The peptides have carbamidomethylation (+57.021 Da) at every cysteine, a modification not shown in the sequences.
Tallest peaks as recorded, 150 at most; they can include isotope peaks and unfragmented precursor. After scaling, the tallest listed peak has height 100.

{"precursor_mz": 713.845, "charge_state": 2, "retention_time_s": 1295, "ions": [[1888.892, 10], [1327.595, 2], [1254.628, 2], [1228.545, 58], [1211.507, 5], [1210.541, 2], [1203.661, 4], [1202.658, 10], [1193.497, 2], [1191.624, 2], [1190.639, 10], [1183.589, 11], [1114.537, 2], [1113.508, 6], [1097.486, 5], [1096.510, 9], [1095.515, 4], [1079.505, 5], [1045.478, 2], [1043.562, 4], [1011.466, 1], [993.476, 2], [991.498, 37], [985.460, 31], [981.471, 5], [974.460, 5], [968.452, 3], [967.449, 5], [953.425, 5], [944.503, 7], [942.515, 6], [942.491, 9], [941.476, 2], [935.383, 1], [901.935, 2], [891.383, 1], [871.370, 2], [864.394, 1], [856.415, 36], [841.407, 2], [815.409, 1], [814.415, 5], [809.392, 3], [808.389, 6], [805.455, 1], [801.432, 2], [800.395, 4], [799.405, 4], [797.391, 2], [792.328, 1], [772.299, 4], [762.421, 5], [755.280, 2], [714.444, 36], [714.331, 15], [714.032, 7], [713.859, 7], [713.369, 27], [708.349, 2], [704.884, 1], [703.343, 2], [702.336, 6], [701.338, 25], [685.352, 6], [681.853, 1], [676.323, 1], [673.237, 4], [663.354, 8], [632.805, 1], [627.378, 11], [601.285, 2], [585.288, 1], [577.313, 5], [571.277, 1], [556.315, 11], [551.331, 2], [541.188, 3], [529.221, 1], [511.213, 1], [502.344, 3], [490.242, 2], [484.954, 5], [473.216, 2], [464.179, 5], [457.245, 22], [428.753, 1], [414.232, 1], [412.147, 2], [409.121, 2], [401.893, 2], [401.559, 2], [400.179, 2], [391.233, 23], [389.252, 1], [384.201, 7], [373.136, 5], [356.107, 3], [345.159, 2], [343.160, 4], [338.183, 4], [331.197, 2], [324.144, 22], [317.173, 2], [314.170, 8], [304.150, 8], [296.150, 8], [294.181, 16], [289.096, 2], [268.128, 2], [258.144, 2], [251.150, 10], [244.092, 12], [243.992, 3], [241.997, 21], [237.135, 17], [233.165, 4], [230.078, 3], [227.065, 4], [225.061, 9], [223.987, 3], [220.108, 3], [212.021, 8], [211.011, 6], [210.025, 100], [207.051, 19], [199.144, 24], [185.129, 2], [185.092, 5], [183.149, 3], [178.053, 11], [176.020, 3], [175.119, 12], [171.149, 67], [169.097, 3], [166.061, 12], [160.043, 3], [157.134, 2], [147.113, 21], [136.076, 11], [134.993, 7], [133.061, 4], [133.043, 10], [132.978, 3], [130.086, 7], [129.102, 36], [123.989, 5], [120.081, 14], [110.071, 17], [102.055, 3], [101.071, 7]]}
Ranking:
- VVDQEGNEVYFK: confident, 99%
Cleavages seen: 11 of 11
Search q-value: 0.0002
Source protein: Sumo domain-containing protein (ACA1_291340, L8HLN7)
Residues: 27-38
Precursor neutral mass: 1425.675 Da
Stretches of unproven order: none
Peak annotations:
y1: 147.113
y2: 294.181
y3: 457.245
y4: 556.315
y5: 685.352
y6: 799.405
y7: 856.415
y8: 985.460
y9: 1113.508
y10: 1228.545
y11: 1327.595
b2: 199.144
b3: 314.170
b5: 571.277
b8: 871.370
y1-H2O: 129.102
y1-NH3: 130.086
y8-H2O: 967.449
y9-H2O: 1095.515
y10-H2O: 1210.541
y10-NH3: 1211.507
b9-NH3: 953.425
a2: 171.149
int. VDQ: 343.160
int. DQE: 373.136
int. GNEV: 400.179
immonium Q: 101.071
immonium E: 102.055
immonium F: 120.081
immonium Y: 136.076
y8-H2O isotope: 968.452

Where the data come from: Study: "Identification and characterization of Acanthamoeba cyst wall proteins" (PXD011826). Sample from Acanthamoeba castellanii str. Neff. Cleavage enzyme: trypsin.